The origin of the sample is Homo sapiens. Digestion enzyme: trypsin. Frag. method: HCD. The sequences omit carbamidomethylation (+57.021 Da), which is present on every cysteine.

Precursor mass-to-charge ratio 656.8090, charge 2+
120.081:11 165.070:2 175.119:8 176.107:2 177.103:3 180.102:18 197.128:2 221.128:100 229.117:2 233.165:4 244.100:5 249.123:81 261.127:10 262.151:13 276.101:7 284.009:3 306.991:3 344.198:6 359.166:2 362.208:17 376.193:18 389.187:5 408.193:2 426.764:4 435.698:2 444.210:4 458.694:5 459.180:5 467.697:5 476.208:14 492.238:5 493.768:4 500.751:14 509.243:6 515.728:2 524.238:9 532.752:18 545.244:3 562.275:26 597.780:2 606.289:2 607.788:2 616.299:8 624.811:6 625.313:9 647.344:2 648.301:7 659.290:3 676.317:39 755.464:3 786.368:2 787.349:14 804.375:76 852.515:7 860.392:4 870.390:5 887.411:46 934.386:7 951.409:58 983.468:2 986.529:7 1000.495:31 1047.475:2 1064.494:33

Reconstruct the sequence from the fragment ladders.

The precursor appears at m/z 656.8090 with charge 2+; its neutral mass is 1311.603 Da.

y ladder, starting at 19.018 for water plus a proton, read from the C-terminus:
y1 175.119: +156.101 = R
y2 262.151: +87.032 = S
y3 376.193: +114.042 = N
y4 562.275: +186.082 = W
y5 676.317: +114.042 = N
y6 804.375: +128.058 = Q
y7 951.409: +147.034 = M(+15.99)
y8 1064.494: +113.085 = L/I
Taking the last y ion from MH+ leaves 248.12 = tentatively F + T, order unknown

From a start of one proton (1.007), the b ions read from the N-terminal end:
b2 249.123: +248.116 = tentatively F + T, order unknown
b3 362.208: +113.085 = L/I
b4 509.243: +147.035 = M(+15.99)

Together the steps give <gap 248.116>LM[Oxidation]QNWNSR, with each open stretch written as its mass. Any L could be I.

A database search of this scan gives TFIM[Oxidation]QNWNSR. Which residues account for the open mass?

TF accounts for the 248.116 gap (calc. 248.116).
Calculated mass 1311.603 Da; observed 1311.603 Da.

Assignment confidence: 99%
Marked peaks:
* 175.119 = y1
* 262.151 = y2
* 376.193 = y3
* 562.275 = y4
* 676.317 = y5
* 804.375 = y6
* 951.409 = y7
* 476.208 = y7++
* 1064.494 = y8
* 532.752 = y8++
* 606.289 = y9++
* 249.123 = b2
* 362.208 = b3
* 509.243 = b4
* 359.166 = y3-NH3
* 545.244 = y4-NH3
* 659.290 = y5-NH3
* 786.368 = y6-H2O
* 787.349 = y6-NH3
* 887.411 = y7-CH4SO
* 934.386 = y7-NH3
* 444.210 = y7-CH4SO++
* 467.697 = y7-NH3++
* 1000.495 = y8-CH4SO
* 1047.475 = y8-NH3
* 500.751 = y8-CH4SO++
* 524.238 = y8-NH3++
* 344.198 = b3-H2O
* 221.128 = a2
* 624.811 = p-CH4SO++
* 648.301 = p-NH3++
* 261.127 = int. IM[Oxidation]
* 276.101 = int. M[Oxidation]Q
* 389.187 = int. IM[Oxidation]Q
* 408.193 = int. FIM[Oxidation]
* 120.081 = immonium F
* 625.313 = p-CH4SO++ isotope